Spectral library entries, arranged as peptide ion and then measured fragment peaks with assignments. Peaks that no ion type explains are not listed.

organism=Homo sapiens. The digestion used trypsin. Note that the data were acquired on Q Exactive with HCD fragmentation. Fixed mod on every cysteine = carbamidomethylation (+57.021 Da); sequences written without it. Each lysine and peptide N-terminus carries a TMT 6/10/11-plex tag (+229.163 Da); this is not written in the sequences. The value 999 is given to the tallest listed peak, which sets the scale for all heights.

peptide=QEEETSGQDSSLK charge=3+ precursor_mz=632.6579
(145.061,73) (internal-SG)
(186.087,101) (internal-GQ)
(230.170,350) (cleaved tag)
(244.093,57) (internal-QD)
(273.119,58) (internal-SGQ)
(301.115,47) (internal-GQD)
(330.234,68) (a1)
(358.229,197) (b1)
(376.276,999) (y1)
(388.145,20) (internal-SGQD)
(459.276,24) (a2)
(487.271,301) (b2)
(489.359,442) (y2)
(576.392,383) (y3)
(588.317,84) (a3)
(616.314,469) (b3)
(663.423,374) (y4)
(717.361,131) (a4)
(745.356,555) (b4)
(760.440,48) (y5-H2O)
(778.450,269) (y5)
(818.411,120) (a5)
(828.394,141) (b5-H2O)
(846.404,260) (b5)
(905.440,89) (a6)
(915.430,85) (b6-H2O)
(933.437,113) (b6)
(972.447,24) (b7-H2O)
(990.458,84) (b7)
Assignment confidence: high

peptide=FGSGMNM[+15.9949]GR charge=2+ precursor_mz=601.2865
(158.092,87) (y1-NH3)
(175.119,111) (y1)
(215.114,22) (y2-NH3)
(230.170,426) (cleaved tag)
(232.141,81) (y2)
(349.243,122) (a1)
(377.239,61) (b1)
(434.260,15) (b2)
(493.299,26) (a3)
(521.293,26) (b3)
(569.287,999) (p-CH4SO 2+)
(578.314,98) (b4)
(681.360,50) (a5)
(704.314,14) (y7-CH4SO)
(709.356,87) (b5)
(761.338,121) (y8-CH4SO)
(795.403,77) (a6)
(823.398,121) (b6)
(825.332,17) (y8)
Assignment confidence: high

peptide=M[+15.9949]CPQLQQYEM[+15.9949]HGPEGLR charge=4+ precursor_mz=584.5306
(133.043,131) (immonium C(cam))
(136.076,219) (immonium Y)
(158.092,48) (y1-NH3)
(175.119,336) (y1)
(230.170,811) (cleaved tag)
(345.225,178) (y3)
(377.205,386) (b1)
(473.239,327) (b2-CH4SO)
(509.242,161) (a2)
(537.236,999) (b2)
(571.319,226) (y5)
(628.341,365) (y6)
(698.351,169) (b4-CH4SO)
(762.346,264) (b4)
(765.396,97) (y7)
(977.478,94) (y9-CH4SO)
(1140.540,122) (y10-CH4SO)
Assignment confidence: fairly high

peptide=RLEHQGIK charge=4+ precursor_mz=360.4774
(193.640,48) (b1 2+)
(230.170,300) (cleaved tag)
(255.823,122) (b4 3+)
(298.509,30) (b5 3+)
(314.702,440) (b3 2+)
(317.516,32) (b6 3+)
(356.221,33) (p-NH3 4+)
(374.228,30) (b4-H2O 2+)
(374.719,40) (b4-NH3 2+)
(376.275,999) (y1)
(383.232,497) (b4 2+)
(386.271,33) (b1)
(438.748,35) (b5-NH3 2+)
(447.261,123) (b5 2+)
(467.259,95) (b6-NH3 2+)
(475.772,150) (b6 2+)
(482.327,27) (b2-NH3)
(489.359,120) (y2)
(499.350,12) (b2)
(546.382,104) (y3)
(600.404,17) (a3)
(611.372,80) (b3-NH3)
(628.398,75) (b3)
(765.458,50) (b4)
Assignment confidence: high

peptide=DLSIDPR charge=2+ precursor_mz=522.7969
(157.108,15) (y1-H2O)
(158.092,44) (y1-NH3)
(175.119,380) (y1)
(230.170,202) (cleaved tag)
(254.161,50) (y2-H2O)
(255.145,110) (y2-NH3)
(272.171,999) (y2)
(345.197,226) (b1)
(430.286,69) (a2)
(458.280,91) (b2)
(517.318,30) (a3)
(527.302,33) (b3-H2O)
(545.313,169) (b3)
(630.403,29) (a4)
(640.386,16) (b4-H2O)
(658.397,42) (b4)
(773.424,306) (b5)
Assignment confidence: high